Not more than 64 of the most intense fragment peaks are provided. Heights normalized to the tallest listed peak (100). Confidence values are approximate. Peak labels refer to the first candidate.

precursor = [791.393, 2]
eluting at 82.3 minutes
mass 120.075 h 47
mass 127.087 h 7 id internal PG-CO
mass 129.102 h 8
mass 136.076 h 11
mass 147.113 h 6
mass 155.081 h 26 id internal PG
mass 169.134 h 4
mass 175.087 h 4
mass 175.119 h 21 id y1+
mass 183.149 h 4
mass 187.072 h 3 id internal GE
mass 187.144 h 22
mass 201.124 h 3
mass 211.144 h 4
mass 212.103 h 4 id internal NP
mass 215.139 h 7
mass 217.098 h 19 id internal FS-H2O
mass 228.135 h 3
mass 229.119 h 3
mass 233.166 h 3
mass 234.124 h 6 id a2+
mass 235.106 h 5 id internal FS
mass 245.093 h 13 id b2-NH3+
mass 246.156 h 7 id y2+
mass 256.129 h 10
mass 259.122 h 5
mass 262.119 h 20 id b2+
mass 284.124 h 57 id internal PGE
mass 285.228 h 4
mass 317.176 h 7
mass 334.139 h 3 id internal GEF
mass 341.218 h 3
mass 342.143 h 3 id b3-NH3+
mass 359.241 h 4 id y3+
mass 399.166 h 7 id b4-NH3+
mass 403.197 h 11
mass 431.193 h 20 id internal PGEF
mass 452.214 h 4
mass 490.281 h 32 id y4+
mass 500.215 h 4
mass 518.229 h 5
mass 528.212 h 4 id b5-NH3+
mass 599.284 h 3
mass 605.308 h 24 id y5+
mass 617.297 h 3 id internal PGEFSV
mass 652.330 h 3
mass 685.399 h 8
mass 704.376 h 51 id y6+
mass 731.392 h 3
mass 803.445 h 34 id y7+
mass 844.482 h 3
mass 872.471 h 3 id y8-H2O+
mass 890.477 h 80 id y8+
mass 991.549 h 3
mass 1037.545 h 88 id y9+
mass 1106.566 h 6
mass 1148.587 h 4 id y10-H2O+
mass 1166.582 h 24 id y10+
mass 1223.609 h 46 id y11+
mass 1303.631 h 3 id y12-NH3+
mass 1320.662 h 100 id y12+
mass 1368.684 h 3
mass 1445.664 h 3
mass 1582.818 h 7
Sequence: FNPGEFSVVDMLAR, 99%
Theoretical neutral mass: 1580.7657 Da
Matched intensity: 76%
Protein match: Tungsten-containing formylmethanofuran dehydrogenase 2 subunit B (MELA_02744, A0A564ZNV5)
Position in protein: 328-341
Protein's organism: Candidatus Methylomirabilis
Precursor neutral mass: 1580.771 Da

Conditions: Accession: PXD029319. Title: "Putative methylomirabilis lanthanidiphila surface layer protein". The sample comes from Candidatus Methylomirabilis lanthanidiphila. Sample details: material: enriched S-layer patches from bioreactor enrichment culture; medium: nitrite mineral medium with methane; extract: S-layer enrichment (SDS boiling, ultracentrifugation). Digestion protease: trypsin. Source instrument: Q Exactive.